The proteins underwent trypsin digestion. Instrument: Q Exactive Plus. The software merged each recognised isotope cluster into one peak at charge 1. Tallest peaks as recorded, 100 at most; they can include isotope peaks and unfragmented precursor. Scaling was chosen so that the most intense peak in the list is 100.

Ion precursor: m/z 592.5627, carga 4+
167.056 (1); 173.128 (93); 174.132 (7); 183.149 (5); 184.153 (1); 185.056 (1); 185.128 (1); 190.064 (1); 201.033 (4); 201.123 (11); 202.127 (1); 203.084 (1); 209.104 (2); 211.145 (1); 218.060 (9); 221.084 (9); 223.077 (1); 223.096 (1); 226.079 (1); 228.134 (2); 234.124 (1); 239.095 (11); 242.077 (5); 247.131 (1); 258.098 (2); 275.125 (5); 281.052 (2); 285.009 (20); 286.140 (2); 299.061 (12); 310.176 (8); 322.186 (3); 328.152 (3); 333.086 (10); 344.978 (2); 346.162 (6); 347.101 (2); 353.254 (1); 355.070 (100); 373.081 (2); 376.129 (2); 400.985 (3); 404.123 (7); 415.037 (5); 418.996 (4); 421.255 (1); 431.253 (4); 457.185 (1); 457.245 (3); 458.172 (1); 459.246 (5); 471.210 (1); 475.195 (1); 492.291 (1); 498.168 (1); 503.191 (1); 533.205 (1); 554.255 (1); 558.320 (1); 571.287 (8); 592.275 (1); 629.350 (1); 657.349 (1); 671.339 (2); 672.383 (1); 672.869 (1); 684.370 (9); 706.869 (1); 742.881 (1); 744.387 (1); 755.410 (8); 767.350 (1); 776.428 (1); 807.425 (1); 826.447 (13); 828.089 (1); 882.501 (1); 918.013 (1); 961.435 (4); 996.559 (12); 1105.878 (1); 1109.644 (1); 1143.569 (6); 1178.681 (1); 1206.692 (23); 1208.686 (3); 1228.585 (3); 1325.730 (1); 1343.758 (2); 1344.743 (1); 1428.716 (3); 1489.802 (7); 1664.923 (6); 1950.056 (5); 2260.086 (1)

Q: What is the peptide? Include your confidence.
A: SLGC(+57.02)DAVIAHHPIGIAAINFYK
Confidence: 0.99

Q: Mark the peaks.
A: a2 (173.128); a2 iso1 (174.132); int PI-CO (183.149); int PI-CO iso1 (184.153); int IA (185.128); int GC(+57.02)-CO (190.064); b2 (201.123); b2 iso1 (202.127); int AH (209.104); int PI (211.145); int GC(+57.02) (218.060); int IN (228.134); int HH-CO (247.131); int HH (275.125); int DAV (286.140); y2 (310.176); int IAH (322.186); int GC(+57.02)D (333.086); int AHH (346.162); int C(+57.02)DA (347.101); int GC(+57.02)DA (404.123); int VIAH (421.255); y3 (457.245); int IAHH (459.246); b5 (533.205); y4-NH3 (554.255); y4 (571.287); y12 2+ (672.383); y5 (684.370); y6 (755.410); y14 2+ (776.428); y7 (826.447); y16 2+ (882.501); y17 2+ (918.013); y9 (996.559); y10 (1109.644); y11 (1206.692); y12 (1343.758); b14 (1428.716); y15 (1664.923); y18 (1950.056)